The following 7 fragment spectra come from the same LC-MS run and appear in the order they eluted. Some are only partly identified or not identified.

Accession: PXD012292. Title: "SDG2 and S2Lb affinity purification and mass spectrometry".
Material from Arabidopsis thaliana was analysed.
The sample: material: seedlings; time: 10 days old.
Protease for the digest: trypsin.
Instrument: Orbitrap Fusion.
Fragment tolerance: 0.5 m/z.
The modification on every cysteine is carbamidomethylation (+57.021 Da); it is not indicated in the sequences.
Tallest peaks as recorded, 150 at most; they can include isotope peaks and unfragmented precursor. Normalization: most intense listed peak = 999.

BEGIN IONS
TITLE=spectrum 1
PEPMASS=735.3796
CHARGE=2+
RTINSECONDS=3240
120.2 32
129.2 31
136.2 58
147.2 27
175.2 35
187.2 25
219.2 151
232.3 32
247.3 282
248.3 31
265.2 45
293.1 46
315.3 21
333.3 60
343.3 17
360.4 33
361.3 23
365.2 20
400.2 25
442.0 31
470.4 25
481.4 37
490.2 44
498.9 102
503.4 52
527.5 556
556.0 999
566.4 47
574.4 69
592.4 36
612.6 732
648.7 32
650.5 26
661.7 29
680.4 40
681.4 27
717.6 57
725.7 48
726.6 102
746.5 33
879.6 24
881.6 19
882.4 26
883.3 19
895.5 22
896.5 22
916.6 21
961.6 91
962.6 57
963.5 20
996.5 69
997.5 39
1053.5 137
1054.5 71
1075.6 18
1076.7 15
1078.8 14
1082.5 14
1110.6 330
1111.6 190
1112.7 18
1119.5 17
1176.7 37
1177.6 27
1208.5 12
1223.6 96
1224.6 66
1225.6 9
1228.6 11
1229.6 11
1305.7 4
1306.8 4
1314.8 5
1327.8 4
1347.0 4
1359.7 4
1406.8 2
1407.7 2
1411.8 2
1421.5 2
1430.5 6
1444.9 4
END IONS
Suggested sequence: FVIGGP(+15.99)HGDAGLTGR, probability 55% or FVIGGPH(+15.99)GDAGLTGR, probability 20%
Too few site-determining ions to place the modification firmly.
Peak annotations (first sequence):
| m/z | ion |
|---|---|
| 175.2 | y1 |
| 219.2 | a2 |
| 232.3 | y2 |
| 247.3 | b2 |
| 315.3 | y3-H2O |
| 333.3 | y3 |
| 360.4 | b3 |
| 498.9 | y10 2+ |
| 503.4 | y5 |
| 527.5 | y11 2+ |
| 556.0 | y12 2+ |
| 574.4 | y6 |
| 612.6 | y13 2+ |
| 726.6 | prec-H2O 2+ |
| 746.5 | y8 |
| 896.5 | b9 |
| 1053.5 | y11 |
| 1054.5 | y11 iso1 |
| 1110.6 | y12 |
| 1111.6 | y12 iso1 |
| 1223.6 | y13 |
| 1224.6 | y13 iso1 |

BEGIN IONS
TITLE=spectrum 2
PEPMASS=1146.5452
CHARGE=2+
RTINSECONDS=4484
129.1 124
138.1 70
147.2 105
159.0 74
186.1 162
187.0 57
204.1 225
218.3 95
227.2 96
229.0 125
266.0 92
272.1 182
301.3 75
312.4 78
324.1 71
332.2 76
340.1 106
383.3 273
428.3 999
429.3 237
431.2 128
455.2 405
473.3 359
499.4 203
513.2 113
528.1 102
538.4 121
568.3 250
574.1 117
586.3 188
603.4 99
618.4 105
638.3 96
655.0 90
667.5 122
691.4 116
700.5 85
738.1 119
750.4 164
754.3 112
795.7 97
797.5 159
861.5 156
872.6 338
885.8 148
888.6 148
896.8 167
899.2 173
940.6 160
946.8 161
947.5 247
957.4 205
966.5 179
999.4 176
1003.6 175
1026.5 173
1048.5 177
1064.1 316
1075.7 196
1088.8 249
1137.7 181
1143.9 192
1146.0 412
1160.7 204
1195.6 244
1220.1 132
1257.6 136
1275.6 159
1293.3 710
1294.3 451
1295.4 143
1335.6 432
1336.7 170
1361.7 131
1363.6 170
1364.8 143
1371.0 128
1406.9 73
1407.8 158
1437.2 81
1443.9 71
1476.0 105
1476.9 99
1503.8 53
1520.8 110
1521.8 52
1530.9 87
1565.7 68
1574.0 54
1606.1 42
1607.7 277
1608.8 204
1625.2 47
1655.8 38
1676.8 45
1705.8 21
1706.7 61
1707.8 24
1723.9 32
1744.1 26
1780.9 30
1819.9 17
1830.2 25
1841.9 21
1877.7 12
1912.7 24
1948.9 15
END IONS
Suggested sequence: (+42.01)-SDLDIVSNASCTTNCLAPLAK, probability 50%
Peak annotations:
| m/z | ion |
|---|---|
| 129.1 | y1-H2O |
| 147.2 | y1 |
| 218.3 | y2 |
| 227.2 | b2-H2O |
| 340.1 | b3-H2O |
| 428.3 | y4 |
| 429.3 | y4 iso1 |
| 455.2 | b4-H2O |
| 473.3 | b4 |
| 499.4 | y5 |
| 568.3 | b5-H2O |
| 586.3 | b5 |
| 667.5 | b6-H2O |
| 940.6 | b9-NH3 |
| 957.4 | b9 |
| 1026.5 | b10-H2O |
| 1137.7 | prec-H2O 2+ |
| 1335.6 | y12 |
| 1336.7 | y12 iso1 |
| 1520.8 | y14 |
| 1521.8 | y14 iso1 |
| 1607.7 | y15 |
| 1608.8 | y15 iso1 |
| 1706.7 | y16 |
| 1707.8 | y16 iso1 |
| 1819.9 | y17 |

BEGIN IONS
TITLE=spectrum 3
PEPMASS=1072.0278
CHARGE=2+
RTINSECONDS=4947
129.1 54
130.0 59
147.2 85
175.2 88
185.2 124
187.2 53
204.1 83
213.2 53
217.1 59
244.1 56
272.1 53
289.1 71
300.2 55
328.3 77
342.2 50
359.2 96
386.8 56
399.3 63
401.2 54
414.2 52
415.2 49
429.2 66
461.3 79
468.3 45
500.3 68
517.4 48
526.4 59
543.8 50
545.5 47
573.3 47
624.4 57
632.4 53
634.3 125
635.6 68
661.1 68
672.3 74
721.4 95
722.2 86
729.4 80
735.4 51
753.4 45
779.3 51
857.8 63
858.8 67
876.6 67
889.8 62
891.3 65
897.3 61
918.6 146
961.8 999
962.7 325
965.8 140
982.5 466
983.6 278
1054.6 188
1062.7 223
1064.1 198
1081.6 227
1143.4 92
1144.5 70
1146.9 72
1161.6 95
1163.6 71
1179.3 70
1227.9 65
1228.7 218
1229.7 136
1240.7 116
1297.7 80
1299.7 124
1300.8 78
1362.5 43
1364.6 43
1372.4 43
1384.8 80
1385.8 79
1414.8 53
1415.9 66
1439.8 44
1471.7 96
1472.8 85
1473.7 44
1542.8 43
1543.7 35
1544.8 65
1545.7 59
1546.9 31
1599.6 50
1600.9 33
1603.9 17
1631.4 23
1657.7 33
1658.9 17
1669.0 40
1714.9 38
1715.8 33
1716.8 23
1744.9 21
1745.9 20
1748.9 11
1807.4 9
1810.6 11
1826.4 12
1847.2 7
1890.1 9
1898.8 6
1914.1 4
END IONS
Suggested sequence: LVDTN(+0.98)GAGDAFVGGFM(+15.99)SQLVK, probability 98%
Order not fixed by the main ion series: L1-V2, N5-G6, G13-F15, M16-Q18, L19-V20
Peak annotations:
| m/z | ion |
|---|---|
| 129.1 | y1-H2O |
| 147.2 | y1 |
| 185.2 | a2 |
| 213.2 | b2 |
| 300.2 | a3 |
| 328.3 | b3 |
| 359.2 | y3 |
| 401.2 | a4 |
| 429.2 | b4 |
| 526.4 | b5-H2O |
| 573.3 | a6 |
| 672.3 | b7 |
| 721.4 | y6 |
| 729.4 | b8 |
| 982.5 | y9 |
| 983.6 | y9 iso1 |
| 1081.6 | y10 |
| 1143.4 | b12-H2O |
| 1161.6 | b12 |
| 1228.7 | y11 |
| 1229.7 | y11 iso1 |
| 1299.7 | y12 |
| 1300.8 | y12 iso1 |
| 1414.8 | y13 |
| 1471.7 | y14 |
| 1472.8 | y14 iso1 |
| 1542.8 | y15 |
| 1543.7 | y15 iso1 |
| 1714.9 | y17 |
| 1715.8 | y17 iso1 |

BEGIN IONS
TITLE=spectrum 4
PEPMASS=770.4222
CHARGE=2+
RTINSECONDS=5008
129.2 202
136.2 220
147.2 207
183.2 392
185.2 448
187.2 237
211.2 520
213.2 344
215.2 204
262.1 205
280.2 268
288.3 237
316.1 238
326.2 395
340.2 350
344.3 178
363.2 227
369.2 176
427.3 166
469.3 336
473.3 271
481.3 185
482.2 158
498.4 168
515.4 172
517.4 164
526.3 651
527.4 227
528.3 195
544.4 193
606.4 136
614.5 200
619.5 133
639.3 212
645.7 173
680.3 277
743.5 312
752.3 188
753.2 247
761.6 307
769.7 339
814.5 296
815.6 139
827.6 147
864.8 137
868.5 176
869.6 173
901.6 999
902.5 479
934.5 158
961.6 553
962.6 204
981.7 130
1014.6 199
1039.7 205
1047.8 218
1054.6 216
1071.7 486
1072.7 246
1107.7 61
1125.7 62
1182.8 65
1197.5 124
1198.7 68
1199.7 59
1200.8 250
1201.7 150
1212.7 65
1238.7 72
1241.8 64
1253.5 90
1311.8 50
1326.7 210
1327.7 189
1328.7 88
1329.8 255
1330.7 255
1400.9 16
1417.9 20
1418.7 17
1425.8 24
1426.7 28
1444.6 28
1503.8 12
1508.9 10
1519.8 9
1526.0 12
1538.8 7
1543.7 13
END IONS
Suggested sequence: (+26.02)-LAEEGISAEVINLR, probability 90%
Order not fixed by the main ion series: L1-A2, I11-N12, L13-R14
Peak annotations:
| m/z | ion |
|---|---|
| 183.2 | a2 |
| 211.2 | b2 |
| 288.3 | y2 |
| 340.2 | b3 |
| 469.3 | b4 |
| 498.4 | y4-NH3 or a5 |
| 515.4 | y4 |
| 526.3 | b5 |
| 527.4 | b5 iso1 |
| 614.5 | y5 |
| 639.3 | b6 |
| 743.5 | y6 |
| 761.6 | prec-H2O 2+ |
| 814.5 | y7 |
| 815.6 | y7 iso1 |
| 901.6 | y8 |
| 902.5 | y8 iso1 |
| 1014.6 | y9 |
| 1054.6 | y10-NH3 |
| 1071.7 | y10 |
| 1072.7 | y10 iso1 |
| 1182.8 | y11-H2O |
| 1200.8 | y11 |
| 1201.7 | y11 iso1 |
| 1311.8 | y12-H2O |
| 1329.8 | y12 |
| 1330.7 | y12 iso1 |

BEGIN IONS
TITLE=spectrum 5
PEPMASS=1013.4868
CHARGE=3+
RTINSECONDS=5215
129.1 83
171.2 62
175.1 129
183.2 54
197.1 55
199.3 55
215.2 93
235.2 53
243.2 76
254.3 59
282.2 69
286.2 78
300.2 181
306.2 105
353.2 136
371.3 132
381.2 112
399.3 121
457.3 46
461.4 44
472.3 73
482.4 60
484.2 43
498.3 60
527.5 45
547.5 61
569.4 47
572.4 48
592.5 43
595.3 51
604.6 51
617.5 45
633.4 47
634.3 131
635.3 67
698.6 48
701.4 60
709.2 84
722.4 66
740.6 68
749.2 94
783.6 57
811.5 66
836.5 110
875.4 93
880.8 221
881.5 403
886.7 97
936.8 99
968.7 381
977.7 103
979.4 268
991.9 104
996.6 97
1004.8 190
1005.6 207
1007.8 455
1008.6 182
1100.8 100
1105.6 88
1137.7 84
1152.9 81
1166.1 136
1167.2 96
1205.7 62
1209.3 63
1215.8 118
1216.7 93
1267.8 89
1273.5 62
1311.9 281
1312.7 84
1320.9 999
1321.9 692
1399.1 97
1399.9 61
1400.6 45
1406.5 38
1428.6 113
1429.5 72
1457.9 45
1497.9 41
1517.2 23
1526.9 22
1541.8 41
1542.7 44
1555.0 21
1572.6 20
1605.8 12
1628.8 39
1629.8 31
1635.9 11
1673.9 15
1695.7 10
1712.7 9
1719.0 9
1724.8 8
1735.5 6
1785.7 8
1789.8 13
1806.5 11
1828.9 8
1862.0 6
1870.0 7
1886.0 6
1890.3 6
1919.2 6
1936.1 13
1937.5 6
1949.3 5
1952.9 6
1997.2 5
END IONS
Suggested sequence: no confident match

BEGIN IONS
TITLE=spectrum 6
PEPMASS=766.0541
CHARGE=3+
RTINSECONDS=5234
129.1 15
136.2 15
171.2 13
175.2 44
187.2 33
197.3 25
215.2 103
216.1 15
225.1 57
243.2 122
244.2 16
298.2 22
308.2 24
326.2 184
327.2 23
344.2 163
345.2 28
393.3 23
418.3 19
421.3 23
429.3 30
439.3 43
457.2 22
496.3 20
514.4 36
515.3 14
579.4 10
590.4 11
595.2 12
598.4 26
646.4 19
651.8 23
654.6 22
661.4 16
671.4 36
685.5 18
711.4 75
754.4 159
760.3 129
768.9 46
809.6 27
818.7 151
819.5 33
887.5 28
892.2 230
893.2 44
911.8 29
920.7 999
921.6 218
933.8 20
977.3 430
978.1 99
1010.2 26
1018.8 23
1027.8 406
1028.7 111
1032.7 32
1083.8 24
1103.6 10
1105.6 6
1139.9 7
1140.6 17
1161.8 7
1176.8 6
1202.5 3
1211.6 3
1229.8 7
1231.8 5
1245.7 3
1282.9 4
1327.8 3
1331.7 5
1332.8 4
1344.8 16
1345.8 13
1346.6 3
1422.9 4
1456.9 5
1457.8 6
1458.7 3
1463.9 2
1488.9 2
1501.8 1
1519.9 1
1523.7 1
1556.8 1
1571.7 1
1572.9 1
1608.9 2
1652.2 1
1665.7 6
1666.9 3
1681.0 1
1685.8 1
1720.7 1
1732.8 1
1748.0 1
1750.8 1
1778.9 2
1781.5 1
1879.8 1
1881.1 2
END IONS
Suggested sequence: (+26.02)-ESTLGFVDLLRDDYVEKDR, probability 85%
Order not fixed by the main ion series: E1-S2, R11-D18
Peak annotations:
| m/z | ion |
|---|---|
| 175.2 | y1 |
| 215.2 | a2 |
| 225.1 | b2-H2O |
| 243.2 | b2 |
| 326.2 | b3-H2O |
| 344.2 | b3 |
| 429.3 | a4 |
| 439.3 | b4-H2O |
| 457.2 | b4 |
| 496.3 | b5-H2O |
| 514.4 | b5 |
| 515.3 | b5 iso1 |
| 598.4 | y9 2+ |
| 651.8 | y16 3+ |
| 711.4 | y11 2+ |
| 768.9 | y12 2+ |
| 818.7 | y13 2+ |
| 892.2 | y14 2+ |
| 920.7 | y15 2+ |
| 977.3 | y16 2+ |
| 1018.8 | y17-H2O 2+ |
| 1027.8 | y17 2+ |

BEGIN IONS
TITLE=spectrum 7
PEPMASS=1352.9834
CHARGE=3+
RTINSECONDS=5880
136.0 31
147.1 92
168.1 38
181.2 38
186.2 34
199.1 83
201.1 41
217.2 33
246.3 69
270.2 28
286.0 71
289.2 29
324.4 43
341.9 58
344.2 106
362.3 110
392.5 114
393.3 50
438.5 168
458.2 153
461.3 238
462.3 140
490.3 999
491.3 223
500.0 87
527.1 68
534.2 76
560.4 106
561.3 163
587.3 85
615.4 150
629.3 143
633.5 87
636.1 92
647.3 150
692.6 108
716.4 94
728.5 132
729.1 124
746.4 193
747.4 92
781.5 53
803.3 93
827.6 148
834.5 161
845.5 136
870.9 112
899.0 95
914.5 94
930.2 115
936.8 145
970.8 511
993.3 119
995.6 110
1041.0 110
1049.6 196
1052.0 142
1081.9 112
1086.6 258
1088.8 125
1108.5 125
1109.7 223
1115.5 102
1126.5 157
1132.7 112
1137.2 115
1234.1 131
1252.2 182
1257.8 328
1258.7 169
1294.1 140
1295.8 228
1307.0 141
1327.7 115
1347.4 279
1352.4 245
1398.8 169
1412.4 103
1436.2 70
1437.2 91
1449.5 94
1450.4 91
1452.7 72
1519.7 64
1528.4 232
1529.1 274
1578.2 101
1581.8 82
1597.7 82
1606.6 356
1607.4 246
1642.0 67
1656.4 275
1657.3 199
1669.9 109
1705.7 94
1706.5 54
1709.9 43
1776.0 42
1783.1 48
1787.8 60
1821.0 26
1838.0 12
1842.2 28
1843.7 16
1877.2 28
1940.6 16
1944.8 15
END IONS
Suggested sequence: GDIPTYVVGVNAELYSHEDTIISN(+0.98)ASCTTNCLAPFVK, probability 15% or GDIPTYVVGVN(+0.98)AELYSHEDTIISNASCTTNCLAPFVK, probability 15% or GDIPTYVVGVNAELYSHEDTIISNASCTTN(+0.98)CLAPFVK, probability 5% or GDIPTYVVGVNAELYSHEDTIISNASCTTNCLAPFVK selected as M+1, probability 5%
Peak annotations (first sequence):
| m/z | ion |
|---|---|
| 136.0 | Imm-Y |
| 147.1 | y1 |
| 246.3 | y2 |
| 490.3 | y4 |
| 491.3 | y4 iso1 |
| 561.3 | y5 |
| 629.3 | b6-H2O |
| 647.3 | b6 |
| 728.5 | b7-H2O |
| 746.4 | b7 |
| 747.4 | b7 iso1 |
| 834.5 | y7 |
| 845.5 | b8 |
| 1049.6 | y9 |
| 1115.5 | b11 |
| 1132.7 | y10-H2O |
| 1257.8 | y34 3+ |
| 1436.2 | y25 2+ |
| 1519.7 | y27-H2O 2+ |
| 1529.1 | y27 2+ |
| 1578.2 | y28 2+ |
| 1606.6 | y29 2+ |
| 1656.4 | y30 2+ |
| 1705.7 | y31 2+ |